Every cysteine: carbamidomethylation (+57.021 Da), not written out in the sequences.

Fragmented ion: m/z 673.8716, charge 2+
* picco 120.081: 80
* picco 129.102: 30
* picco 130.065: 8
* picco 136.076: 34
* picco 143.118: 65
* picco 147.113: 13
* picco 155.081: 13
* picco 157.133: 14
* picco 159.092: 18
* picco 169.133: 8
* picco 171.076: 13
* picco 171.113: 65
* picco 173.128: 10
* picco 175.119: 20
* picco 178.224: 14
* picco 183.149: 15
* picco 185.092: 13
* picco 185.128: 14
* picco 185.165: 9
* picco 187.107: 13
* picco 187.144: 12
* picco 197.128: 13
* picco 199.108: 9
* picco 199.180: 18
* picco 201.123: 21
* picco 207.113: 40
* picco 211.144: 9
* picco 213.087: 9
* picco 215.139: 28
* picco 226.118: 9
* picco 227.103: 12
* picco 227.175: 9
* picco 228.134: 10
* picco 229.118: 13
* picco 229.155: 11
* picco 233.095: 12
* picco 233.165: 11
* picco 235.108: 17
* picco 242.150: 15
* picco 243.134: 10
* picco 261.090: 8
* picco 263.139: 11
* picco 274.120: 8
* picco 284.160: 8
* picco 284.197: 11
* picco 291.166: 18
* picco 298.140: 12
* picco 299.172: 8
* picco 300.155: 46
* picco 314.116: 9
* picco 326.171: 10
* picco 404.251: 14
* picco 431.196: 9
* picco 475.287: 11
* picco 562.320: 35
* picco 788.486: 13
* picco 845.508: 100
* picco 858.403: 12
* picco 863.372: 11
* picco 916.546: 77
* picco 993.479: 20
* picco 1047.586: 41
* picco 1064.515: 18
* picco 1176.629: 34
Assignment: AVEMAGILSALGSK
Estimated confidence: 0.99
Lower-ranked matches: none close
Modifications: none | Mass error: +0.8 ppm | Cleavages seen: 10 of 13 | From protein: Glutathione reductase, mitochondrial (GSR, P00390) | Protein positions: 243-256 | Measured neutral mass: 1345.729 Da | Peptide ends: one end was not made by the enzyme | Residues the ladder does not order: A1-V2, G12-S13
Peak identities:
129.102	y1-H2O
143.118	a2
147.113	y1
157.133	int(AL-CO)
171.113	b2
173.128	int(LS-CO)
185.128	int(AL)
199.180	int(IL-CO)
201.123	int(LS)
227.175	int(IL)
229.118	int(VE)
233.095	int(EM-CO)
242.150	int(AGI)
261.090	int(EM)
284.197	int(GIL)
291.166	y3
300.155	b3
404.251	y4
431.196	b4
475.287	y5
562.320	y6
788.486	y8
845.508	y9
916.546	y10
1047.586	y11
1176.629	y12

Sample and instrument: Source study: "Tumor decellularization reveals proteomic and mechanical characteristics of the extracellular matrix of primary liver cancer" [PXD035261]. Derived from Homo sapiens. Proteins were cut into peptides with trypsin. The fragmentation method was HCD, and the measurements were made on Orbitrap Fusion Lumos.